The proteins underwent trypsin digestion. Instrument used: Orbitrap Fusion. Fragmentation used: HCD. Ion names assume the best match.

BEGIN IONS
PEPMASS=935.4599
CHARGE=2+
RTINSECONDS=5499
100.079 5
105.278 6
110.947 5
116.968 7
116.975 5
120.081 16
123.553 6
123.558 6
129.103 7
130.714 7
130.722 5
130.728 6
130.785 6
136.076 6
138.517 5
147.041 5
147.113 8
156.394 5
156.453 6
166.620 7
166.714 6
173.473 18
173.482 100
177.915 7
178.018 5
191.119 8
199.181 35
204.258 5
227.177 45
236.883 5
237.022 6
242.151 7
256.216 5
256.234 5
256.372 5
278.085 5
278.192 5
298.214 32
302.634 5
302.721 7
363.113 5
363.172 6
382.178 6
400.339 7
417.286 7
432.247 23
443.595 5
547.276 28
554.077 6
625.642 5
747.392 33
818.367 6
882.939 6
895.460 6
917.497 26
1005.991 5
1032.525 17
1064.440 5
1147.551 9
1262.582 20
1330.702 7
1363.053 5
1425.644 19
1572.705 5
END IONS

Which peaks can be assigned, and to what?
147.113  y1
432.247  y4
547.276  y5
747.392  y7
917.497  y9
1032.525  y10
1147.551  y11
1262.582  y12
1425.644  y13
1572.705  y14
227.177  b2
298.214  b3
129.103  y1-H2O
199.181  a2
382.178  int(AFY)
120.081  imm(F)
136.076  imm(Y)

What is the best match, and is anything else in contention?
LIAFYDDN[Deamidated]GISIDGEVK
Match probability: 0.99

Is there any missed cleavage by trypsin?
None present.

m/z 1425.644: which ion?
The ion y13 gives the peak at m/z 1425.644; it corresponds to the last 13 residues (YDDNGISIDGEVK), charge 1+.

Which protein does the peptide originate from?
Transketolase (tkt, Q728S3), residues 178 to 194.

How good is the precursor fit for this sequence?
From the calculated m/z, 935.4595, an error of +0.5 ppm follows.